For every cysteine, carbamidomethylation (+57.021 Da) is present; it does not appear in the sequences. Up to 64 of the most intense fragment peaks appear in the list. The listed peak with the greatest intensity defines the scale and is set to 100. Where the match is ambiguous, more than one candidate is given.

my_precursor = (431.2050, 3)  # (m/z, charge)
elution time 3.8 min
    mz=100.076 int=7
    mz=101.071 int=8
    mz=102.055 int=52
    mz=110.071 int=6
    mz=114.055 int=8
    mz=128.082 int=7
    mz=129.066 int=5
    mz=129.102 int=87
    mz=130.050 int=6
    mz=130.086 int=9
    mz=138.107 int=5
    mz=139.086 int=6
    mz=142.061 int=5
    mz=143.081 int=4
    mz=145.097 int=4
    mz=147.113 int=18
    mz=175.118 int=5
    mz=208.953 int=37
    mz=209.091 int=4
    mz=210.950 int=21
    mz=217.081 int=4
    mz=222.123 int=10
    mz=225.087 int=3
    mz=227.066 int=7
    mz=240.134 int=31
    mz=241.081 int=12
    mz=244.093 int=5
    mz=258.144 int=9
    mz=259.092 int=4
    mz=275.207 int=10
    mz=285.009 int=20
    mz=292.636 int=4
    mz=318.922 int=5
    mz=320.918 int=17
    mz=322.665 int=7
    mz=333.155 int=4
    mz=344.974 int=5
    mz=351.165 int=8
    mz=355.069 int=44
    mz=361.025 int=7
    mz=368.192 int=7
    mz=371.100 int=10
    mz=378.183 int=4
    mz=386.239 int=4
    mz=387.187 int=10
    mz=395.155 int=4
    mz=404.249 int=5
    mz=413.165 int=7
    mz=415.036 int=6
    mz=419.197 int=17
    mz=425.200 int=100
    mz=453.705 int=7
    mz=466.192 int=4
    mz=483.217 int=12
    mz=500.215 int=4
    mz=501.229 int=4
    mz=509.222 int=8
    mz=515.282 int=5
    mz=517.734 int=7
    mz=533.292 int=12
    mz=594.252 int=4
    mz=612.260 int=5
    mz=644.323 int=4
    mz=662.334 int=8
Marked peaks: 101.071 -> Q immonium; 102.055 -> a1; 129.102 -> y1-H2O; 130.086 -> y1-NH3; 138.107 -> y2²⁺; 147.113 -> y1; 240.134 -> b2-H2O; 241.081 -> EE-H2O internal; 244.093 -> QD internal; 258.144 -> b2; 259.092 -> EE internal; 275.207 -> y2; 322.665 -> y5-H2O²⁺; 368.192 -> b3-H2O; 386.239 -> y3-H2O; 387.187 -> y6-H2O²⁺; 404.249 -> y3; 425.200 -> precursor-H2O³⁺; 453.705 -> y7²⁺; 483.217 -> b4-H2O; 501.229 -> b4; 509.222 -> y8-NH3²⁺; 515.282 -> y4-H2O; 517.734 -> y8²⁺; 533.292 -> y4; 612.260 -> b5-H2O; 644.323 -> y5-H2O; 662.334 -> y5
Ranking:
  EKQDEEEEKK (very strong)
Calculated monoisotopic mass: 1290.5939 Da; Precursor mass error: -0.6 ppm; Explained intensity: 59%; Backbone bonds with an ion: 8 of 9; Residues whose order the peaks leave open: E1-K2

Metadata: Sample: Brugia malayi. Sample conditions: material: whole worms; time: adult male; treatment: PNGase F deglycosylation in 18O water; extract: total tryptic peptides (no enrichment). The peptides result from digestion with trypsin. Source instrument: Q Exactive.